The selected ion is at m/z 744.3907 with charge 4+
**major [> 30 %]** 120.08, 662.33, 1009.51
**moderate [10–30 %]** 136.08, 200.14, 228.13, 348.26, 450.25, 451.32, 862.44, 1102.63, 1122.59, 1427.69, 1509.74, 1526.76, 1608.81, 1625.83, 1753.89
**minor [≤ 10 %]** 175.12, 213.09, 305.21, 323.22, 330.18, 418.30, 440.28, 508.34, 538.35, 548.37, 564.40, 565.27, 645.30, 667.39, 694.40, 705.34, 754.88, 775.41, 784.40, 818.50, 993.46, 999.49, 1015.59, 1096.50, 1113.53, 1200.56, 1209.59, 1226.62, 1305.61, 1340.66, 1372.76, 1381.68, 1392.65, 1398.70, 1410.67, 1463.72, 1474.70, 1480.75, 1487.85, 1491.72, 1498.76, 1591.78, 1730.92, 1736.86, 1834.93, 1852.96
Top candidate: [TMTpro]-NLGNSC[Carbamidomethyl]YLNSVVQVLFSIPDFQR (99%)
Formula: C127[13C]7H209N33[15N]2O39S; Calculated monoisotopic mass: 2973.5343 Da; Intensity explained: 72%; Bonds covered: 15 of 22; Observed mass: 2973.534 Da
Peaks accounted for: 662.33 (y5); 1009.51 (y8); 120.08 (imm(F)); 862.44 (y7); 450.25 (y3); 1526.76 (b11); 1753.89 (b13); 1625.83 (b12); 228.13 (LN internal); 1509.74 (b11-NH3); 1608.81 (b12-NH3); 1122.59 (y9); 136.08 (imm(Y)); 200.14 (LN-CO internal); 1427.69 (b10); 175.12 (y1); 775.41 (y6); 645.30 (y5-NH3); 1730.92 (y15-H2O); 1736.86 (b13-NH3); 1852.96 (b14); 1113.53 (b7); 1410.67 (b10-NH3); 1226.62 (b8); 1340.66 (b9); 565.27 (y4); 1834.93 (b14-H2O); 305.21 (intact tag); 1209.59 (b8-NH3); 213.09 (PD internal); 1498.76 (a11); 1096.50 (b7-NH3)

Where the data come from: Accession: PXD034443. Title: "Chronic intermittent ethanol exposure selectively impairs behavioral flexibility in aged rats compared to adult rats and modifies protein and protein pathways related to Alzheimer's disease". Species: Rattus norvegicus. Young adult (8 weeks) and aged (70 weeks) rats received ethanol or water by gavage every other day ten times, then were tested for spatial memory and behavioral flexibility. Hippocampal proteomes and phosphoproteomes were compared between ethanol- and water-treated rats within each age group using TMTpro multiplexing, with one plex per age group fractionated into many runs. Recorded for this sample: material: hippocampus; time: aged (70 weeks old at start); tmt mix: ethanol gavage and water gavage rats; fraction: 3. Protein cleavage by trypsin. Mass spectrometer: Q Exactive HF.